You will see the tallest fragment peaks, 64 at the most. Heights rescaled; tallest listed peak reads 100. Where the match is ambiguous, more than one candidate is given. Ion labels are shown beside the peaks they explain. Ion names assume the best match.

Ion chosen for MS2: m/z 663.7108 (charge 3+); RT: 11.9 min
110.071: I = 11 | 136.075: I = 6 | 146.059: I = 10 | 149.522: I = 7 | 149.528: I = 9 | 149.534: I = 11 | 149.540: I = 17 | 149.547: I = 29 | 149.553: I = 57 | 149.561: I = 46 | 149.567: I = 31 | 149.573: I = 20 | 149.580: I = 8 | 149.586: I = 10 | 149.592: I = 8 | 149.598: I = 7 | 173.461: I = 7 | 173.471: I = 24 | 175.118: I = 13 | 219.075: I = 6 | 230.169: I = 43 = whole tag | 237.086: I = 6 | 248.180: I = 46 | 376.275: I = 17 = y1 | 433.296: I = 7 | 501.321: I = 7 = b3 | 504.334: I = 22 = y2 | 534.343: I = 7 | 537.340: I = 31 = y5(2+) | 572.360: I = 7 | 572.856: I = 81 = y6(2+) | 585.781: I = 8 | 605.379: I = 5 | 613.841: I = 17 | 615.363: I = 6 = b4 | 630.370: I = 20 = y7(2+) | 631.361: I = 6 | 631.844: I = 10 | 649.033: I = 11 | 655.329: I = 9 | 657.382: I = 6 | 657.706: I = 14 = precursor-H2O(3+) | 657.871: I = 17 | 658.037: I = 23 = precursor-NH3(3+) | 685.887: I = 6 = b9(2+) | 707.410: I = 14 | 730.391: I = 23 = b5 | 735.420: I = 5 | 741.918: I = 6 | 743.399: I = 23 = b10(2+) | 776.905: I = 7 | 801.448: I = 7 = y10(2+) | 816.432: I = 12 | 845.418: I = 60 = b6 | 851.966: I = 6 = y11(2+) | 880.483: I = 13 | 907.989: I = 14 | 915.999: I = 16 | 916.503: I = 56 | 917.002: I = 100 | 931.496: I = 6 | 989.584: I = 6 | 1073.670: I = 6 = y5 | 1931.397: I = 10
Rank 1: [TMT6plex]-GTLNDDAPK[TMT6plex]DQK[TMT6plex]
Reliability: 0.99
Elemental formula: C77[13C]12H148N19[15N]3O28
Monoisotopic mass: 1988.1147 Da
Precursor mass error: -2.1 ppm
Matched intensity: 34%
Organism: Chaetomium thermophilum
Order not fixed by the main ion series: P8-K9

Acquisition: The sample under study is from Thermochaetoides thermophila. Sample details: strain: CGMCC 3.17990; material: mycelium; medium: CCM medium; time: 3 days growth; temperature: 30, 50 and 55 °C mixed in one TMT set; fraction: 10. Proteins were cut into peptides with trypsin. The mass spectrometer used was Q Exactive Plus, with HCD as the fragmentation method.